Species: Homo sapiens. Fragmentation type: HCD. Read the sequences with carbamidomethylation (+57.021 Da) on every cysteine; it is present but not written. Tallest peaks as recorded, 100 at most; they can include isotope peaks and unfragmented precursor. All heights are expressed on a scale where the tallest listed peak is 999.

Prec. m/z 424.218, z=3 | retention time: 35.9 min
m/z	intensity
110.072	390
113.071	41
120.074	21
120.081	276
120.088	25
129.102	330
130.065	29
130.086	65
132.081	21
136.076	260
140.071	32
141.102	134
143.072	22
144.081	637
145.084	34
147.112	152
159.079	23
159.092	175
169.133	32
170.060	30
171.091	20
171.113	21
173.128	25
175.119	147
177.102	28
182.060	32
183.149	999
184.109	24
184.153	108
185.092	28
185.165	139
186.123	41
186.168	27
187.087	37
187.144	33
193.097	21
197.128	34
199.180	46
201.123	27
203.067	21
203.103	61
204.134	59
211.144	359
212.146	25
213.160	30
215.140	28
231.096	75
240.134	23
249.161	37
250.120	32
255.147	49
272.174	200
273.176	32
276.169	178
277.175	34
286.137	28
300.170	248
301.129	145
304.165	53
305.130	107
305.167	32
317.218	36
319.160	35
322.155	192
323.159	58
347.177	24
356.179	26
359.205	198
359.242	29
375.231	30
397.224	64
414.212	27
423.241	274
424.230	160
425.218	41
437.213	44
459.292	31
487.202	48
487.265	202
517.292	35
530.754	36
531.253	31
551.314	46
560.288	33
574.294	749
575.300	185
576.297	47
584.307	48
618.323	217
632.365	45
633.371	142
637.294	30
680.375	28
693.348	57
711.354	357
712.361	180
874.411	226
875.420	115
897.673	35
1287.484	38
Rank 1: PLWYHSQSPR
Match probability: 99%
Mods: none
Molecular formula: C59H83N17O15
Cleavages seen: 8 of 9
From protein: SUN domain-containing protein 2 (SUN2, Q9UH99)
Assignments:
ion	m/z
imm(H)	110.072
imm(Y)	136.076
imm(W)	159.092
y1	175.119
a2	183.149
a2 13C	184.153
int. SP	185.092
b2	211.144
b2 13C	212.146
y2-NH3	255.147
y2	272.174
y2 13C	273.176
int. LW	300.170
int. YH	301.129
y6-H2O++	347.177
y6++	356.179
y3	359.205
b3	397.224
y4	487.265
y8++	530.754
y8++ 13C	531.253
b4	560.288
y5	574.294
y5 13C	575.300
y6-H2O	693.348
y6	711.354
y6 13C	712.361
y7	874.411
y7 13C	875.420